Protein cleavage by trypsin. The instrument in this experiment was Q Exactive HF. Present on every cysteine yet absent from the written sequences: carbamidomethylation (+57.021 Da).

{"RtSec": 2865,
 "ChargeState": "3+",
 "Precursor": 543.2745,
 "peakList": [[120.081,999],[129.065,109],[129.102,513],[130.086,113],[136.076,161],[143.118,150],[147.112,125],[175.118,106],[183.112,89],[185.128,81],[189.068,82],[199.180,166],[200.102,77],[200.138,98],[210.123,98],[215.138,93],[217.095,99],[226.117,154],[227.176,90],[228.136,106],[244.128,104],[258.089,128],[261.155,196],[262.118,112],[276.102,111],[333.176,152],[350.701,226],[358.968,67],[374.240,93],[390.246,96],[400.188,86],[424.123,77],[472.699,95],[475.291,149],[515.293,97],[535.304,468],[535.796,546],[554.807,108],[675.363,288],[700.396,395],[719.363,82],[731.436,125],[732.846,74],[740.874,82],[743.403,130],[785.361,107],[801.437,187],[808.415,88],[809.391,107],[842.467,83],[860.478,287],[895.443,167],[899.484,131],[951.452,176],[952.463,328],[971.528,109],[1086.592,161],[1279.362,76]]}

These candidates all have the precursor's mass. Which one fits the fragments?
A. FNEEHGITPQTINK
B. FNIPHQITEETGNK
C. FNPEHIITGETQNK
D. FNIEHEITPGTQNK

A, which is FNEEHGITPQTINK.

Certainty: 99%
Interpreted peaks: 120.08 Imm-F, 129.10 y1-H2O, 130.09 y1-NH3, 147.11 y1, 244.13 y2-NH3, 261.16 y2, 262.12 b2, 350.70 y6(2+), 374.24 y3, 554.81 y10(2+), 700.40 y6, 732.85 b13-NH3(2+), 740.87 y13(2+), 801.44 y7